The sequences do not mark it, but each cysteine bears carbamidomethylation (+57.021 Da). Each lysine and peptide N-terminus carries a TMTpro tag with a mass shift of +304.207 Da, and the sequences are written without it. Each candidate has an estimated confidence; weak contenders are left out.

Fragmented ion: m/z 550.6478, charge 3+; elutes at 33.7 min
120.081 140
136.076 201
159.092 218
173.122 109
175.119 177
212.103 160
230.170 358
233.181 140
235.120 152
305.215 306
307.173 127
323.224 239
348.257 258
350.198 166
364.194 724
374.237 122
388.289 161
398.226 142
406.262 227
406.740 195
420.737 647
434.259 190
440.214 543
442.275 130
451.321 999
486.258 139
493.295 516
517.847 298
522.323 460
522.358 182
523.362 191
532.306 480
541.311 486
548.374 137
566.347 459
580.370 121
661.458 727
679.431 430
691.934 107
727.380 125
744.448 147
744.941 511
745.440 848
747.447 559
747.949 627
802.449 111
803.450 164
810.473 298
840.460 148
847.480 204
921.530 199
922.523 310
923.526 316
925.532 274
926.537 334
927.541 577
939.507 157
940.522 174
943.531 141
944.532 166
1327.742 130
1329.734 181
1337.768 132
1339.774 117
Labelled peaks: cleaved tag (305.215); b3++ (307.173); b4++ (364.194); b5++ (420.737); b1+ (442.275); y1+ (451.321); b6++ (486.258); y2+ (566.347); y3+ (679.431); b4+ (727.380); y4+ (810.473); b5+ (840.460)
Sequence: HNGNIMLDK - 99%
Calculated mass: 1648.9216 Da
Precursor error: -0.0 ppm
Share of listed intensity explained: 24%
Bonds covered: 7 of 8
Protein match: Phosphatidylinositol 4-kinase alpha (Pi4ka, E9Q3L2)
Taxon: Mus musculus
Residues the ladder does not order: N2-G3

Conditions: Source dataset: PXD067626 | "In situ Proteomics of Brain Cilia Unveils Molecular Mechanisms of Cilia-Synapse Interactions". The sample was obtained from Mus musculus. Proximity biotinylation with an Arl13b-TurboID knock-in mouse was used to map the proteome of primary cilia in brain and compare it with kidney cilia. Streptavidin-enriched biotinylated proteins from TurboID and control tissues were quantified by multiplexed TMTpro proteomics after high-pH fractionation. Protease used: trypsin. Precursors were fragmented using HCD.